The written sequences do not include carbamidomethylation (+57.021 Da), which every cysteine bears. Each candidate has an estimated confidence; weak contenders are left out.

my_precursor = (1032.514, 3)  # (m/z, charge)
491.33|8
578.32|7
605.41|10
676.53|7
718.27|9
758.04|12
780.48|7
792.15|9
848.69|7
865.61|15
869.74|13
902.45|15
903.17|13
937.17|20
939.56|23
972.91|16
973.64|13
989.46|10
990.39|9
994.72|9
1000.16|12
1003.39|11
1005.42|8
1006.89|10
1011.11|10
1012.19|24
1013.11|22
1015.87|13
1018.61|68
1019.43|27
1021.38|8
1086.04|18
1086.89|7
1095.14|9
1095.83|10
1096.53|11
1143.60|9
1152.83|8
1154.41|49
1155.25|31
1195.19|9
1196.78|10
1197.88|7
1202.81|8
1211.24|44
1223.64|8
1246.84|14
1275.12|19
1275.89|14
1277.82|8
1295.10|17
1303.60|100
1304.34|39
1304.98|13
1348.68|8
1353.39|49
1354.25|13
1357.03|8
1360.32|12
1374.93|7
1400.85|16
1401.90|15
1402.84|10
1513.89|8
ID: (+43.01)-GYQVGGAIHIIANNMIGFTTESAESRSTK, probability 70%; alternatively other, probability 30%
Ion assignments: 491.33 is y4, 578.32 is y5, 605.41 is b6, 676.53 is b7, 792.15 is b15^2, 848.69 is b16^2, 865.61 is y8, 902.45 is y26^3, 937.17 is y17^2, 972.91 is y18^2, 994.72 is y9, 1021.38 is b10-H2O, 1086.04 is y20^2, 1152.83 is b11, 1154.41 is y21^2, 1195.19 is b23^2, 1196.78 is y11, 1197.88 is y11 isotope, 1223.64 is b12, 1275.12 is y24^2, 1303.60 is y25^2 or b25^2, 1400.85 is y13, 1401.90 is y13 isotope, 1513.89 is y14

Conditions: In terms of species, the sample is from Bacillus subtilis subsp. subtilis str. 168. Sample conditions: strain: 168 trp+; material: cells; extract: Lys-C digest; method: LTQ Orbitrap Elite, CID. The experiment used CID for fragmentation. Fragment m/z values are accurate only to about 0.5.